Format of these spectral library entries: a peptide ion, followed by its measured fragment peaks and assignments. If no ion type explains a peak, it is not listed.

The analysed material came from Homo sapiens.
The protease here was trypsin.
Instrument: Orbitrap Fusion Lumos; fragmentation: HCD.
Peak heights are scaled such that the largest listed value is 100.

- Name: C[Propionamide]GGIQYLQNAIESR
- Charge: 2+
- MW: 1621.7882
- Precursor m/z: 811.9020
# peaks
136.076  8 "imm Y"
143.118  4 "internal GI-CO"
147.059  10 "a1+"
171.113  2 "internal GI"
175.119  11 "y1+"
204.081  4 "a2+"
232.075  20 "b2+"
242.150  5 "internal IQ"
262.152  27 "y2+"
264.135  3 "internal QY-CO"
289.097  100 "b3+"
292.130  4 "internal QY"
299.172  6 "internal GIQ"
356.192  4 "internal LQN"
373.180  3 "y3-H2O+"
374.187  38 "a4+"
391.195  20 "y3+"
402.182  18 "b4+"
405.214  4 "internal IQY"
427.231  2 "internal LQNA"
502.242  3 "a5+"
504.279  11 "y4+"
512.233  2 "b5-H2O+"
513.216  6 "b5-NH3+"
519.257  2 "internal YLQN"
530.242  9 "b5+"
575.317  13 "y5+"
602.311  4 "y10-H2O++"
665.310  3 "a6+"
672.333  4 "y6-NH3+"
676.283  3 "b6-NH3+"
689.360  27 "y6+"
693.307  6 "b6+"
799.406  5 "y7-H2O+"
800.395  10 "y7-NH3+"
806.388  3 "b7+"
817.419  49 "y7+"
913.482  5 "y8-NH3+"
930.503  65 "y8+"
1076.542  5 "y9-NH3+"
1093.567  87 "y9+"
1203.613  6 "y10-H2O+"
1204.601  26 "y10-NH3+"
1221.624  88 "y10+"
1334.706  8 "y11+"
1391.727  10 "y12+"
1448.750  7 "y13+"
How sure: 0.90